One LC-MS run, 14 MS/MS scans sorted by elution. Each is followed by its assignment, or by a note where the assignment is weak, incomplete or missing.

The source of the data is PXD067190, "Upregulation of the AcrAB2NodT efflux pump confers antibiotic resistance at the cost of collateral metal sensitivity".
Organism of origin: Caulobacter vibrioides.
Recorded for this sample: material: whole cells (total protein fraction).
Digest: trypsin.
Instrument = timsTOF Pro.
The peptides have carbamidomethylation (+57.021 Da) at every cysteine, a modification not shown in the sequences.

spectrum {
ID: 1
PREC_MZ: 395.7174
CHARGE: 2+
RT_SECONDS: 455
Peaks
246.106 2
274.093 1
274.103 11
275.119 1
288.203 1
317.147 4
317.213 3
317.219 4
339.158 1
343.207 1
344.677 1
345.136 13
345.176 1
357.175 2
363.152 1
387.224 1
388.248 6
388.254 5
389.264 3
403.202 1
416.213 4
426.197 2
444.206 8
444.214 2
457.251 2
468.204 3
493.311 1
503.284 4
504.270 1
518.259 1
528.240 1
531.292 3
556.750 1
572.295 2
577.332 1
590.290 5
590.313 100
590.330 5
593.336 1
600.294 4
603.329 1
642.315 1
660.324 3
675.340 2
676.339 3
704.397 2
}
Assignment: SISDAAVK (prob. 0.99)
Chemical formula: C33H59N9O13
Monoisotopic mass: 789.4232 Da
Organism: Caulobacter vibrioides
Interpreted peaks:
mz,ion
590.313,y6
274.103,int. SDA
388.254,y4
503.284,y5
317.219,y3
572.295,y6-18
357.175,int. DAAV

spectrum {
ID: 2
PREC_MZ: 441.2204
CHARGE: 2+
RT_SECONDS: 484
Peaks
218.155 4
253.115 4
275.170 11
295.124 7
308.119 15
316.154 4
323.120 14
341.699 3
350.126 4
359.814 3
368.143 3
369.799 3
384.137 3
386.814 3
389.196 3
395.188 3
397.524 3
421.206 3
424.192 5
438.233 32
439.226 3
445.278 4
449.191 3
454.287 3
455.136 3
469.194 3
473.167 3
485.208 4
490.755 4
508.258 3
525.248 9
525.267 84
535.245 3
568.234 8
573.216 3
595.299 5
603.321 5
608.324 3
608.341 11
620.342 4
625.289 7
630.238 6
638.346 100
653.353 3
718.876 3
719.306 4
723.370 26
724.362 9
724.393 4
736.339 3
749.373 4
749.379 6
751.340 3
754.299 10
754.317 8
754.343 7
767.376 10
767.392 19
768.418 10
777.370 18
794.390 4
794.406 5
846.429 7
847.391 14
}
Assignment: NELSYGAK (prob. 0.99)
Chemical formula: C38H60N10O14
Monoisotopic mass: 880.4290 Da
Organism: Caulobacter vibrioides
Interpreted peaks:
mz,ion
638.346,y6
525.267,y5
438.233,y4
767.392,y7
275.170,y3
749.379,y7-18
620.342,y6-18
421.206,y4-17

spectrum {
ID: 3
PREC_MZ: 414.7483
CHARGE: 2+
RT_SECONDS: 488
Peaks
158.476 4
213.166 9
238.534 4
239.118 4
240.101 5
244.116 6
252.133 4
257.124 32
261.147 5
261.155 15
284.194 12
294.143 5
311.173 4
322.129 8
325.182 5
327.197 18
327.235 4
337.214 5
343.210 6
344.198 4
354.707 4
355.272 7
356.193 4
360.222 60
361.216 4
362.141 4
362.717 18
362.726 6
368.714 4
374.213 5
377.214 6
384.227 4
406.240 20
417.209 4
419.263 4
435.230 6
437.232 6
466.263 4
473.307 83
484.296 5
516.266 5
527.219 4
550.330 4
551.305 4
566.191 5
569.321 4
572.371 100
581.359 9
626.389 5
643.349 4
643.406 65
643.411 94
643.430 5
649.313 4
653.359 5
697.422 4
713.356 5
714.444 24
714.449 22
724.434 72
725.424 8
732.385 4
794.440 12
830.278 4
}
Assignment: NAAVIVNK (prob. 0.99)
Chemical formula: C36H65N11O11
Monoisotopic mass: 827.4865 Da
Organism: Caulobacter vibrioides
Interpreted peaks:
mz,ion
572.371,y5
643.411,y6
473.307,y4
360.222,y3
257.124,b3
714.449,y7
406.240,precursor-17(2+)
261.155,y2
284.194,int. AVI
626.389,y6-17
356.193,b4
550.330,b6-18
697.422,y7-17

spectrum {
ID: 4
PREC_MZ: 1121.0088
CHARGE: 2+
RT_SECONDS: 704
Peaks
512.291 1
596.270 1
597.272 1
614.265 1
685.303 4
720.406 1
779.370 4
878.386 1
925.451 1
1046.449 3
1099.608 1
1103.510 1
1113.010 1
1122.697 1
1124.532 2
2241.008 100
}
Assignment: APEAASSAPAAEAAPASDDGEEVK (prob. 0.60)
Interpreted peaks:
mz,ion
2241.008,precursor
685.303,b8
1046.449,y10
1124.532,b13
878.386,y8
596.270,b7-18

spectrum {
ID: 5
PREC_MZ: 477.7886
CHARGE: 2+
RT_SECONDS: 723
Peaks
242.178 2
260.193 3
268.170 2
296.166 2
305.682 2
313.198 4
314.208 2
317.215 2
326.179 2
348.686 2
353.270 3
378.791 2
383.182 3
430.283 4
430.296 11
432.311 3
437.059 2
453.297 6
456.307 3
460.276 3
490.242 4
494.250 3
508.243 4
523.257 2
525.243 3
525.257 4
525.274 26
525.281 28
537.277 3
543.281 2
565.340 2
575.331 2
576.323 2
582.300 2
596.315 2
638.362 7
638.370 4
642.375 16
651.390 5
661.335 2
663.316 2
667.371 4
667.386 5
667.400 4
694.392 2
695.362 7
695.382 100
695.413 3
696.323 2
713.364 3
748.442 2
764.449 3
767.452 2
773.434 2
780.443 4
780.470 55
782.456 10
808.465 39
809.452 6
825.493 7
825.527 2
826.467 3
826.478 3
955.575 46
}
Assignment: GVRPDLGLK (prob. 0.99)
Chemical formula: C42H75N13O12
Monoisotopic mass: 953.5658 Da
Organism: Caulobacter vibrioides
Interpreted peaks:
mz,ion
695.382,b7
780.470,y7-18
808.465,b8
525.281,b5
642.375,y6
430.296,y4
638.362,b6
667.386,a7
313.198,b3
508.243,b5-17
260.193,y2
317.215,y3

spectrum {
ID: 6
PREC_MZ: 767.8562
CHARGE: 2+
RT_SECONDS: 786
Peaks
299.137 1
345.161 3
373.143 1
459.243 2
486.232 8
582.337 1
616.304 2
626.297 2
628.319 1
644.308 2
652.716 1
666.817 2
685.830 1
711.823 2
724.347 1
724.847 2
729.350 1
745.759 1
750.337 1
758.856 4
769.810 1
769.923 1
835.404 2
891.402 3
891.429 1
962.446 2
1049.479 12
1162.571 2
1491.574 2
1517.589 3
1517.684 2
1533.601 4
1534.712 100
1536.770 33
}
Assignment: SPGMISAGTESGVGER (prob. 0.90)
Chemical formula: C61H103N19O25S
Monoisotopic mass: 1533.7093 Da
Organism: Caulobacter vibrioides
Interpreted peaks:
mz,ion
1534.712,precursor
1049.479,y11
486.232,b5
758.856,precursor-18(2+)
626.297,b7-18
644.308,b7
962.446,y10
1162.571,y12
666.817,y14-18(2+)
724.847,y15(2+)+i
724.347,y15(2+)
891.429,y9

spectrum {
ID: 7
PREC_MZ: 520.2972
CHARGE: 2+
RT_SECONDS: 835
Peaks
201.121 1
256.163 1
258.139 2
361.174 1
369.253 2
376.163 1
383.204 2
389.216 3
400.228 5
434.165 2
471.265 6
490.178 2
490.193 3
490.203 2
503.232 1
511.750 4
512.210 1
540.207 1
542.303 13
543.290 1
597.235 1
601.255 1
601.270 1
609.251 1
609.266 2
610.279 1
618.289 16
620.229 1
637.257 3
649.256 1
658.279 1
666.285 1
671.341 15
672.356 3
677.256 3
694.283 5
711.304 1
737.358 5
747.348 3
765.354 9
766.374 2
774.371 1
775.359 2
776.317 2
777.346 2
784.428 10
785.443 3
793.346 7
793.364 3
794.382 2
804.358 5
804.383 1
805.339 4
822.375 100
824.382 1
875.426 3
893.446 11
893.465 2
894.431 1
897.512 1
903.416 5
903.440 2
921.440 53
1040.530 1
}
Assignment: AAILEAAPGAR (prob. 0.99)
Chemical formula: C45H78N14O14
Monoisotopic mass: 1038.5822 Da
Organism: Caulobacter vibrioides
Interpreted peaks:
mz,ion
671.341,y7
542.303,y6
784.428,y8
471.265,y5
400.228,y4
369.253,b4
383.204,y4-17
256.163,b3
897.512,y9

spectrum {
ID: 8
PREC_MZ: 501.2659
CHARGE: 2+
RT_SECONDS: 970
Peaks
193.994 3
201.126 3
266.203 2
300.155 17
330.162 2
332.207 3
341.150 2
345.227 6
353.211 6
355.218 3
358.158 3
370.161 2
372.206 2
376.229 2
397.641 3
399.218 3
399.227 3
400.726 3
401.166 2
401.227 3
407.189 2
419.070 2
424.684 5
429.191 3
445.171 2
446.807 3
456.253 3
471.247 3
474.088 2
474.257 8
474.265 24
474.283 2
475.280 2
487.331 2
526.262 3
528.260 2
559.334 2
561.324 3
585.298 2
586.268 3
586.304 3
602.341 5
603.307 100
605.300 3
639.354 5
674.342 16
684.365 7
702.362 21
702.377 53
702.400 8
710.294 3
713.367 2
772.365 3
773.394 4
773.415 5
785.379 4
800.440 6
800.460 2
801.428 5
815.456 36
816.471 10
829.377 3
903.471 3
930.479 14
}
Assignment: ADLVEEVAR (prob. 0.99)
Chemical formula: C42H72N12O16
Monoisotopic mass: 1000.5189 Da
Organism: Caulobacter vibrioides
Interpreted peaks:
mz,ion
603.307,y5
702.377,y6
815.456,y7
474.265,y4
300.155,b3
930.479,y8
684.365,y6-18
345.227,y3
358.158,int. VEE
456.253,y4-18
399.227,b4
585.298,y5-18
528.260,b5

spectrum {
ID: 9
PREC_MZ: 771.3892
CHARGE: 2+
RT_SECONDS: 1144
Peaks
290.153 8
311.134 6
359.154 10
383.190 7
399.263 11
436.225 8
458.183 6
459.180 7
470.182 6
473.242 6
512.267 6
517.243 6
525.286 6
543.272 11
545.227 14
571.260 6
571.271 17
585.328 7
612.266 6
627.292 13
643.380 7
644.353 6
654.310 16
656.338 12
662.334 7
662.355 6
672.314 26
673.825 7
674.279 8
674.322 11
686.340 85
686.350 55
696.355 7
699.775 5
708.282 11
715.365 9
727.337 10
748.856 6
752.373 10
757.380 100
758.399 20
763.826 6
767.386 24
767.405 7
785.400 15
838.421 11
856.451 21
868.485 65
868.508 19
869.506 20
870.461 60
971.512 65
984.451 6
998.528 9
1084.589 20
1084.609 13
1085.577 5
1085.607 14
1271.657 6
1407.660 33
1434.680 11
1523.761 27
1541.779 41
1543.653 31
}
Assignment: EAAGELTIAPEAVDR (prob. 0.90)
Chemical formula: C65H108N18O25
Monoisotopic mass: 1540.7733 Da
Organism: Caulobacter vibrioides
Interpreted peaks:
mz,ion
757.380,y7
971.512,y9
870.461,y8
686.350,y6
1541.779,precursor
672.314,b7
767.386,b8-18
856.451,b9
571.271,b6
654.310,b7-18
785.400,b8
1085.607,y10+i
1084.609,y10
543.272,a6
838.421,b9-18
458.183,b5
311.134,b4-18
662.355,y13-18(2+)

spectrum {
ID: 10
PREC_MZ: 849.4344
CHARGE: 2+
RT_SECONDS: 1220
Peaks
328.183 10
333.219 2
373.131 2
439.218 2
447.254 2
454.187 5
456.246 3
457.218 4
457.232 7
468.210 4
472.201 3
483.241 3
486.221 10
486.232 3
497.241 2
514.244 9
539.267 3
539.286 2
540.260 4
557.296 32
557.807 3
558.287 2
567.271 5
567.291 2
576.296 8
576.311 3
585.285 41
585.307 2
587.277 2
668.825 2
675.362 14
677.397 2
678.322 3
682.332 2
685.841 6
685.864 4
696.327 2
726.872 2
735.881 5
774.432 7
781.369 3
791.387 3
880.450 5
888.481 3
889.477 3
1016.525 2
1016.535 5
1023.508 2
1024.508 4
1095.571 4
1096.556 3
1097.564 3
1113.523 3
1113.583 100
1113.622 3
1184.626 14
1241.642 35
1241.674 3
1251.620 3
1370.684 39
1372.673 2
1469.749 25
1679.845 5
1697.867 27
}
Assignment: DLVEGAPQNVVENVSK (prob. 0.99)
Chemical formula: C72H120N20O27
Monoisotopic mass: 1696.8632 Da
Organism: Caulobacter vibrioides
Interpreted peaks:
mz,ion
1113.583,y10
585.285,b6
1370.684,y13
1241.642,y12
557.296,y10(2+)
1697.867,precursor
1469.749,y14
1184.626,y11
675.362,y6
328.183,b3
514.244,b5
576.296,y5
457.232,b4
774.432,y7
685.841,y13(2+)
1016.535,y9
567.271,b6-18
1095.571,y10-18
1251.620,b12
1097.564,y10-17+i
888.481,y8
1096.556,y10-17
558.287,y5-18
447.254,y4
682.332,b7
439.218,b4-18
726.872,y14-17(2+)
1023.508,b10

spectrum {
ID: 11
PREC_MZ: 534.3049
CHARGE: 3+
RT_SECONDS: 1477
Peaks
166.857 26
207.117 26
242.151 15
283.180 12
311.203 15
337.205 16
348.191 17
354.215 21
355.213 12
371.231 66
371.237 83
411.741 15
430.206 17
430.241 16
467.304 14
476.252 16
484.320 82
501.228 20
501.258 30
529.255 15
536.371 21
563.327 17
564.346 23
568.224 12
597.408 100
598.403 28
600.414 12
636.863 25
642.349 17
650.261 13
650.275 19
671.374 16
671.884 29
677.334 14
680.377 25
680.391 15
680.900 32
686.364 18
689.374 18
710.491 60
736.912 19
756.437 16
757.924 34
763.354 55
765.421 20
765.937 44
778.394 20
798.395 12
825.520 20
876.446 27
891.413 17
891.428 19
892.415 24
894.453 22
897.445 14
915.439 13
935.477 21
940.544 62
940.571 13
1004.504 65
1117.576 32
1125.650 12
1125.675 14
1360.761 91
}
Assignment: AGISFGKDDIIIPVR (prob. 0.99)
Chemical formula: C73H121N19O21
Monoisotopic mass: 1599.8984 Da
Organism: Caulobacter vibrioides
Interpreted peaks:
mz,ion
597.408,y5
371.237,y3
484.320,y4
1004.504,b10
940.544,y8
710.491,y6
1117.576,b11
671.884,y12-17(2+)
636.863,y11(2+)
354.215,y3-17
825.520,y7
891.428,b9
563.327,y10(2+)
348.191,int. ISF
476.252,b5
756.437,y14-18(2+)
671.374,y12-18(2+)
242.151,b3
680.391,y12(2+)
467.304,y4-17
1125.675,y10

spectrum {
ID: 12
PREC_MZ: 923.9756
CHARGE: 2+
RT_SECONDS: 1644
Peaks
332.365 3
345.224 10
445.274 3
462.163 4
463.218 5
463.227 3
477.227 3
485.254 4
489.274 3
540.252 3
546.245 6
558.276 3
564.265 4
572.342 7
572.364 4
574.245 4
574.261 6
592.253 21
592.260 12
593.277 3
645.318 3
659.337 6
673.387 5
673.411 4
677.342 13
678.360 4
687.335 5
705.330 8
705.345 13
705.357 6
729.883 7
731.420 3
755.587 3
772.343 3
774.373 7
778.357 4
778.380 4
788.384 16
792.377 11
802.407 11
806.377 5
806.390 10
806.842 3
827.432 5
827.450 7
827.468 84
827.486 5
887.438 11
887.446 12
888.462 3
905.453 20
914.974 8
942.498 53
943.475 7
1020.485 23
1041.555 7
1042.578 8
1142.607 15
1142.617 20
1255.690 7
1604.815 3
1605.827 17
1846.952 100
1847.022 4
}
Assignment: LEFSDITVDPGTGAVGLR (prob. 0.99)
Chemical formula: C81H131N21O28
Monoisotopic mass: 1845.9472 Da
Organism: Caulobacter vibrioides
Interpreted peaks:
mz,ion
1846.952,precursor
827.468,y9
942.498,y10
1020.485,b9
1142.617,y12
905.453,b8
788.384,b7-18
705.345,b6
677.342,y14-17(2+)
592.260,b5
887.446,b8-18
345.224,y3
806.390,b7
914.974,precursor-18(2+)
572.342,y6
1041.555,y11
1255.690,y13
687.335,b6-18
463.218,int. FSDI
574.245,b5-18
673.411,y7
564.265,a5
477.227,b4
1604.815,y16

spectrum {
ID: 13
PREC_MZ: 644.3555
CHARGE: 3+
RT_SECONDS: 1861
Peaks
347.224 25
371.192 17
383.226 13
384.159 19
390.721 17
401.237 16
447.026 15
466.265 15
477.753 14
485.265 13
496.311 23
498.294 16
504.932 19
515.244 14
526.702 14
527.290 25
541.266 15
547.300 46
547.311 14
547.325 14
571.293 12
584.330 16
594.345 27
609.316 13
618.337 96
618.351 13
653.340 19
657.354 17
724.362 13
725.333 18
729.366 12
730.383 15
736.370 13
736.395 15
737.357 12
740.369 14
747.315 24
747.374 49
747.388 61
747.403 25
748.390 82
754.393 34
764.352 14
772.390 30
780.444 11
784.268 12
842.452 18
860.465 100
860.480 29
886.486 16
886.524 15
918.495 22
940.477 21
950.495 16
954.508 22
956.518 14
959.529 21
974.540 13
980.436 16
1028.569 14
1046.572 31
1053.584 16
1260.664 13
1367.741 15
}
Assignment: LVEELSTLSVLEAAELSK (prob. 0.90)
Chemical formula: C85H147N19O31
Monoisotopic mass: 1930.0510 Da
Organism: Caulobacter vibrioides
Interpreted peaks:
mz,ion
860.465,y8
747.388,y7
754.393,b7-18
1046.572,y10
347.224,y3
954.508,b9-18
959.529,y9
653.340,b6-18
842.452,y8-18
584.330,b5
401.237,int. TLSV
1053.584,b10-18
1028.569,y10-18
547.311,y5
618.351,y6
729.366,y7-18

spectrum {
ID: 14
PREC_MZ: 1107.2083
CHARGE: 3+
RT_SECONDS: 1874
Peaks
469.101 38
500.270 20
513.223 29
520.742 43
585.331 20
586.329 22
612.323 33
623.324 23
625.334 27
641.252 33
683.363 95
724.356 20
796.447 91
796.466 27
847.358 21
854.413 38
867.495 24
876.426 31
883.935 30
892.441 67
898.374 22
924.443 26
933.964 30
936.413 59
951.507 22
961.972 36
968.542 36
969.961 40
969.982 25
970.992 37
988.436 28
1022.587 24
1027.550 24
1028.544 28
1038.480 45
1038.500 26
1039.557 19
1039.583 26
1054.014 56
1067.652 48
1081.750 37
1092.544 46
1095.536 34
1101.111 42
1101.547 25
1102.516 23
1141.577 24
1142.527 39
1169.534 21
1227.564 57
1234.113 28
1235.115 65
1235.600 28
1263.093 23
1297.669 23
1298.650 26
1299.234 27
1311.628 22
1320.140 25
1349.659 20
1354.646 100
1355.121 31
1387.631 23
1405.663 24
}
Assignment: AAAEGLVAIATAEQGAGETATAVEVNAETDFVSR (prob. 0.90)
Chemical formula: C140H227N39O54
Monoisotopic mass: 3318.6216 Da
Organism: Caulobacter vibrioides
Interpreted peaks:
mz,ion
1354.646,y27(2+)
683.363,b8
796.447,b9
1038.480,y9
968.542,b11
924.443,y8
1039.583,b12
1101.547,precursor-17(3+)
867.495,b10
623.324,y5
724.356,y6